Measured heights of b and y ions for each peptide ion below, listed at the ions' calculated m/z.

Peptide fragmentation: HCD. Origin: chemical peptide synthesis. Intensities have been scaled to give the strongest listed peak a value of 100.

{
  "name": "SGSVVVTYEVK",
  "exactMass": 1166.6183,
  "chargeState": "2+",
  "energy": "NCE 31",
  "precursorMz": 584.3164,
  "peaks": [[837.472,100,"y7"],[738.403,75,"y6"],[639.335,36,"y5"],[232.093,31,"b3"],[331.161,20,"b4"],[538.287,14,"y4"],[246.181,13,"y2"],[936.540,12,"y8"],[145.061,10,"b2"],[430.230,9,"b5"],[375.224,6,"y3"],[147.113,5,"y1"],[1023.572,5,"y9"],[419.239,2,"y7²⁺"],[1080.594,1,"y10"],[529.298,1,"b6"],[512.290,1,"y9²⁺"],[369.705,1,"y6²⁺"],[630.346,1,"b7"],[468.774,1,"y8²⁺"]]
}

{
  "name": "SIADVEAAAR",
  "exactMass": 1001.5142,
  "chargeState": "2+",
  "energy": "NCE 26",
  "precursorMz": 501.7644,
  "peaks": [[802.405,100,"y8"],[201.123,52,"b2"],[517.273,30,"y5"],[731.368,26,"y7"],[616.341,16,"y6"],[388.230,12,"y4"],[272.160,10,"b3"],[387.187,10,"b4"],[317.193,4,"y3"],[401.706,3,"y8²⁺"],[308.674,3,"y6²⁺"],[486.256,3,"b5"],[246.156,3,"y2"],[175.119,2,"y1"],[615.298,1,"b6"],[366.188,1,"y7²⁺"],[686.336,1,"b7"],[915.489,1,"y9"]]
}

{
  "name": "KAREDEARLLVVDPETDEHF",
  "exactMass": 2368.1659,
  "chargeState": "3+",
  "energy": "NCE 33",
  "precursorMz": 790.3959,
  "peaks": [[748.415,100,"b13²⁺"],[969.500,29,"b17²⁺"],[1034.021,21,"b18²⁺"],[303.145,20,"y2"],[874.358,11,"y7"],[861.463,8,"b15²⁺"],[600.310,7,"b5"],[432.188,6,"y3"],[729.353,5,"b6"],[690.902,5,"b12²⁺"],[641.367,4,"b11²⁺"],[166.086,3,"y1"],[478.749,3,"b8²⁺"],[591.833,3,"b10²⁺"],[648.262,2,"y5"],[820.918,2,"y14²⁺"],[547.215,2,"y4"],[356.240,1,"b3"],[885.439,1,"y15²⁺"],[535.291,1,"b9²⁺"],[485.283,1,"b4"]]
}

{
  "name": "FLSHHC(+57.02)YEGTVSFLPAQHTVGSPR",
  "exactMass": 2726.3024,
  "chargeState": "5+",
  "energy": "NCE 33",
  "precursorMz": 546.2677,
  "peaks": [[525.278,100,"y10²⁺"],[616.341,19,"y6"],[616.761,18,"b10²⁺"],[416.225,15,"y4"],[753.400,14,"y7"],[515.294,11,"y5"],[350.521,11,"y10³⁺"],[709.812,10,"b12²⁺"],[566.237,9,"b9²⁺"],[476.752,8,"y9²⁺"],[537.727,7,"b8²⁺"],[377.204,6,"y7²⁺"],[581.820,6,"y11²⁺"],[272.172,5,"y2"],[666.296,5,"b11²⁺"],[441.233,4,"y8²⁺"],[881.459,3,"y8"],[261.160,3,"b2"],[359.204,3,"y3"],[1074.446,3,"b8"],[175.119,3,"y1"],[622.310,2,"b5"],[952.496,2,"y9"],[1049.549,2,"y10"],[783.346,2,"b13²⁺"],[473.205,2,"b7²⁺"],[782.340,2,"b6"],[945.404,2,"b7"],[698.870,2,"y13²⁺"],[1131.468,2,"b9"],[388.216,1,"y11³⁺"],[1232.515,1,"b10"],[391.674,1,"b6²⁺"],[655.354,1,"y12²⁺"],[348.192,1,"b3"],[485.251,1,"b4"],[473.543,1,"b12³⁺"],[180.106,1,"y3²⁺"]]
}

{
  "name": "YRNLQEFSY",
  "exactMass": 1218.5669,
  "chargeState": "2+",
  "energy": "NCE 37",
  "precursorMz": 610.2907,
  "peaks": [[804.400,100,"b6"],[182.081,75,"y1"],[269.113,50,"y2"],[675.357,45,"b5"],[547.299,24,"b4"],[434.215,18,"b3"],[951.468,15,"b7"],[320.172,10,"b2"],[1038.500,6,"b8"],[338.182,5,"b5²⁺"],[274.153,3,"b4²⁺"],[402.704,2,"b6²⁺"],[416.182,1,"y3"],[1056.511,1,"y8"]]
}

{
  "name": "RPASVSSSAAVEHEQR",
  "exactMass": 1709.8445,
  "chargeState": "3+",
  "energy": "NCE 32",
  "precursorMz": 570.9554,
  "peaks": [[698.322,100,"y5"],[569.279,81,"y4"],[914.469,79,"b10"],[797.390,54,"y6"],[843.432,51,"b9"],[868.427,48,"y7"],[303.178,43,"y2"],[285.143,37,"y4²⁺"],[432.220,30,"y3"],[399.199,29,"y6²⁺"],[434.717,28,"y7²⁺"],[772.395,28,"b8"],[457.738,22,"b10²⁺"],[422.220,21,"b9²⁺"],[704.844,17,"b14²⁺"],[511.299,16,"b5"],[349.664,16,"y5²⁺"],[175.119,15,"y1"],[1142.580,15,"b12"],[939.464,15,"y8"],[470.236,14,"y8²⁺"],[685.363,13,"b7"],[640.323,13,"b13²⁺"],[1013.537,11,"b11"],[386.701,10,"b8²⁺"],[598.331,9,"b6"],[299.669,9,"b6²⁺"],[777.879,8,"y15²⁺"],[1026.496,7,"y9"],[513.752,7,"y9²⁺"],[768.874,6,"b15²⁺"],[1200.560,6,"y11"],[412.230,5,"b4"],[1113.528,5,"y10"],[507.272,5,"b11²⁺"],[557.268,4,"y10²⁺"]]
}

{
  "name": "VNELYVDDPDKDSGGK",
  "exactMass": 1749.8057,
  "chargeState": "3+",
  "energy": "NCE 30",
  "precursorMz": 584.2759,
  "peaks": [[648.291,100,"y12²⁺"],[803.389,45,"y8"],[704.833,43,"y13²⁺"],[769.354,42,"y14²⁺"],[826.376,40,"y15²⁺"],[566.759,37,"y11²⁺"],[214.119,35,"b2"],[1033.443,35,"y10"],[402.198,25,"y8²⁺"],[343.161,23,"b3"],[348.188,19,"y4"],[517.225,18,"y10²⁺"],[1132.512,17,"y11"],[459.712,13,"y9²⁺"],[918.416,12,"y9"],[591.310,8,"y6"],[1295.575,8,"y12"],[463.215,5,"y5"],[147.113,4,"y1"],[706.337,3,"y7"],[456.245,3,"b4"],[261.156,2,"y3"],[204.134,2,"y2"],[774.347,1,"b14²⁺"],[1408.659,1,"y13"],[619.309,1,"b5"],[232.111,1,"y5²⁺"]]
}

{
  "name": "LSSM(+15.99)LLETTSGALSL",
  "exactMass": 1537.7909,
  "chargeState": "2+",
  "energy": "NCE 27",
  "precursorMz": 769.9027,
  "peaks": [[548.275,100,"b5"],[991.531,62,"y10"],[435.191,56,"b4"],[201.123,51,"b2"],[878.447,51,"y9"],[749.404,46,"y8"],[219.134,46,"y2"]]
}

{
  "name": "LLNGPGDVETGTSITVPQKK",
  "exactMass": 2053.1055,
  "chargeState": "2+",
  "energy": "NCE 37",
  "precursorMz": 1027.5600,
  "peaks": [[500.319,100,"y4"],[275.208,20,"y2"],[227.175,8,"b2"],[700.435,8,"y6"],[1288.711,8,"y12"],[1159.668,7,"y11"],[599.388,7,"y5"],[1058.620,6,"y10"],[900.551,4,"y8"],[1387.779,4,"y13"],[403.266,3,"y3"],[147.113,3,"y1"],[813.519,2,"y7"],[828.944,2,"y16²⁺"],[341.218,2,"b3"],[1001.599,2,"y9"],[1559.828,1,"y15"],[667.341,1,"b7"],[694.393,1,"y13²⁺"],[857.455,1,"y17²⁺"],[1656.880,1,"y16"],[1502.806,1,"y14"]]
}

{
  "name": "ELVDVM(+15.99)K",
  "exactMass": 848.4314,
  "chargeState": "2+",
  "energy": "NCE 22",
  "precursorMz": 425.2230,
  "peaks": [[508.244,100,"y4"],[607.312,55,"y5"],[304.160,35,"y5²⁺"],[393.217,23,"y3"],[294.148,17,"y2"],[243.134,9,"b2"],[147.113,7,"y1"],[720.396,3,"y6"],[360.702,3,"y6²⁺"],[342.202,1,"b3"]]
}

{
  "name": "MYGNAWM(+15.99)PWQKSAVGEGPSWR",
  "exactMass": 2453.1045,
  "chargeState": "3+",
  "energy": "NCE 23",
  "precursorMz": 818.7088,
  "peaks": [[1080.508,100,"y19²⁺"],[792.900,64,"y14²⁺"],[959.457,52,"y16²⁺"],[788.369,43,"y7"],[866.417,32,"y15²⁺"],[887.437,28,"y8"],[994.975,23,"y17²⁺"],[1162.039,20,"y20²⁺"],[295.111,20,"b2"],[602.305,16,"y5"],[1051.997,14,"y18²⁺"],[1045.506,14,"y10"],[587.304,13,"y11²⁺"],[958.474,9,"y9"],[537.213,9,"b5"],[731.347,9,"y6"],[784.345,8,"b13²⁺"],[870.327,8,"b7"],[352.133,7,"b3"],[723.292,6,"b6"],[466.175,5,"b4"],[175.119,5,"y1"],[833.879,4,"b14²⁺"],[545.283,4,"y4"],[651.333,4,"y12²⁺"],[955.422,3,"b17²⁺"]]
}

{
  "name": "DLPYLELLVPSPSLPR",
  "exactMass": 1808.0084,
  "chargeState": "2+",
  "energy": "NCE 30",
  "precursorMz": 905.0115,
  "peaks": [[753.425,100,"y7"],[852.494,35,"y8"],[965.578,22,"y9"],[1078.662,12,"y10"],[1207.704,12,"y11"],[844.445,10,"b7"],[731.361,8,"b6"],[489.234,6,"b4"],[272.172,5,"y2"],[326.171,5,"b3"],[569.341,4,"y5"],[602.318,4,"b5"],[1320.789,4,"y12"],[957.529,4,"b8"],[656.373,2,"y6"],[229.118,2,"b2"],[1056.598,2,"b9"],[1580.905,1,"y14"],[1483.852,1,"y13"],[175.119,1,"y1"],[385.256,1,"y3"]]
}